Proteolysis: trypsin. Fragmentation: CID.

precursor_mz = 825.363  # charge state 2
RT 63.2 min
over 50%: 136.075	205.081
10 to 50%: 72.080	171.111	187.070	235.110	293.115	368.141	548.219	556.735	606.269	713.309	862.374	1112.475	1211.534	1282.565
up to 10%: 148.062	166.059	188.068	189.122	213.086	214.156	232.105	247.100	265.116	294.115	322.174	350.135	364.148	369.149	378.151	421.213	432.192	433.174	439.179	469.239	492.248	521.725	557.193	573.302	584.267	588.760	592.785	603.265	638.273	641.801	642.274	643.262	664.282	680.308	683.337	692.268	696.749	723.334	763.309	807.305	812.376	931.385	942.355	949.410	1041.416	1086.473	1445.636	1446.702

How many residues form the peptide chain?
The peptide has 15 residues.

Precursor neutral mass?
Result 1648.711 Da; calc: (m/z − 1.00728) × 2.

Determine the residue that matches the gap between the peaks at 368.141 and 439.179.
Gap 71.038: alanine (A), residue mass 71.037.

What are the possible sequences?
VAPDGYC[Carbamidomethyl]VSYVAYEG
P(correct): 99%

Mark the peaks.
205.081 y2 +EG, 368.141 y3 +Y, 439.179 y4 +A, 171.111 b2 +VA, 763.309 b7, 862.374 b8 +V, 949.410 b9 +S, 1112.475 b10 +Y, 1211.534 b11 +V, 1282.565 b12 +A, 1445.636 b13 +Y, 187.070 y2-H2O, 350.135 y3-H2O, 931.385 b9-H2O, 213.086 PD internal, 364.148 AYE internal, 433.174 PDGY internal, 692.268 PDGYC[Carbamidomethyl]V internal, 72.080 imm V, 136.075 imm Y

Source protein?
High potential iron-sulfur proteins family profile domain-containing protein (HFX_6278, I3RAZ0), residues 113 to 127.

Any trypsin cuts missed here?
There are none.

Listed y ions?
y2, y3 and y4.

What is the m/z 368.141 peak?
mz=368.141; ion=y3; description=the last 3 residues (YEG), charge 1+